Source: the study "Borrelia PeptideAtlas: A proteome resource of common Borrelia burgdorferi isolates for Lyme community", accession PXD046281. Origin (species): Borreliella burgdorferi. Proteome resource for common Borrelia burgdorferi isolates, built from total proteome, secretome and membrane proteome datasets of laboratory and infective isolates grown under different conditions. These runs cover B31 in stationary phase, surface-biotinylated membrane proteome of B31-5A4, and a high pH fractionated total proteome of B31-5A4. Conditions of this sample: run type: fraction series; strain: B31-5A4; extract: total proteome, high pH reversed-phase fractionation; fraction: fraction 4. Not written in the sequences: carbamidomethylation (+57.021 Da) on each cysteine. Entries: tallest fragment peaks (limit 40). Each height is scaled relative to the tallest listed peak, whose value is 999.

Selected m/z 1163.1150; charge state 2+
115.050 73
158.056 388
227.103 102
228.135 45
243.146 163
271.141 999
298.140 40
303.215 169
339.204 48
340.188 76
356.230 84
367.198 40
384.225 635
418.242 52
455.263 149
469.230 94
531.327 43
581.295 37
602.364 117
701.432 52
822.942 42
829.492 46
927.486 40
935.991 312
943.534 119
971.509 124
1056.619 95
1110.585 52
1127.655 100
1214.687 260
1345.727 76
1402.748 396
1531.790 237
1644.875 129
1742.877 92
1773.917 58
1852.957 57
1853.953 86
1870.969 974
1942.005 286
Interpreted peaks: 303.215 is y2 +RK | 418.242 is y3 +D | 531.327 is y4 +I | 602.364 is y5 +A | 701.432 is y6 +V | 829.492 is y7 +Q | 943.534 is y8 +N | 1056.619 is y9 +L | 1127.655 is y10 +A | 1214.687 is y11 +S | 1345.727 is y12 +M | 1402.748 is y13 +G | 1531.790 is y14 +E | 1644.875 is y15 +L | 822.942 is y15^2+ | 1773.917 is y16 +E | 1870.969 is y17 +P | 935.991 is y17^2+ | 1942.005 is y18 +A | 971.509 is y18^2+ | 1852.957 is y17-H2O | 1853.953 is y17-NH3 | 227.103 is int. PE | 228.135 is int. LN | 298.140 is int. APE | 340.188 is int. PEL | 455.263 is int. LNQV | 469.230 is int. PELE
Ranked matches:
* (+42.01)-N(+0.98)IIAPELEGMSALNQVAIDRK 99%
Mods: acetylation on the N-terminus and deamidation on N1 | Monoisotopic mass: 2324.2046 Da | Mass error: +4.7 ppm | Explained intensity: 62% | Observed mass: 2324.215 Da